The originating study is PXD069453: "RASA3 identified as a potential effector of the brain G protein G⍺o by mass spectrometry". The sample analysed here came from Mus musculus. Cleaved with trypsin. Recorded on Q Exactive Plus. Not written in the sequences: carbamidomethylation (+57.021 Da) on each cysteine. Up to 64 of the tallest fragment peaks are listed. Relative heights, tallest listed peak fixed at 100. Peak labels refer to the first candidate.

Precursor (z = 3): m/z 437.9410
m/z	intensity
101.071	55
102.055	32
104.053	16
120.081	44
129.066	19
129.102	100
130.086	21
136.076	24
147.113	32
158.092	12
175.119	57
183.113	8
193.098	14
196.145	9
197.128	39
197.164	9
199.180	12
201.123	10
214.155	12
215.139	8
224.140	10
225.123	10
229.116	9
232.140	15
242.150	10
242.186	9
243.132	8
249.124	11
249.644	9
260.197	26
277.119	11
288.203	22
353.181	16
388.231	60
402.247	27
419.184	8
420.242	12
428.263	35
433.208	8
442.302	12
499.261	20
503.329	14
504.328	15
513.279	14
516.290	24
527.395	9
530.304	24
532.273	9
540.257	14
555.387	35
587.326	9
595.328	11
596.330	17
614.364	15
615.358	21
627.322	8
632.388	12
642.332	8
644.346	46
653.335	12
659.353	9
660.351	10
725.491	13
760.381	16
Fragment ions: y(1)+ +R at 175.119; y(2)+ +G at 232.140; y(4)+ +GV at 388.231; y(5)+ +Q at 516.290; y(6)+ +A at 587.326; y(7)+ +G at 644.346; b(4)+ at 442.302; b(5)+ +L at 555.387; b(7)+ +IG at 725.491; y(1)-NH3+ at 158.092; y(5)-NH3+ at 499.261; y(7)-NH3+ at 627.322; a(5)+ at 527.395; internal-IGA at 242.150; Q immonium at 101.071
Candidate sequences:
* KTLVLIGAQGVGR, 99%
Formula: C58H106N18O16
Monoisotopic mass: 1310.8034 Da
Mass error: -1.7 ppm
Intensity explained: 31%
Bonds covered: 8 of 12
Observed mass: 1310.801 Da
Order not fixed by the main ion series: K1-V4, G10-V11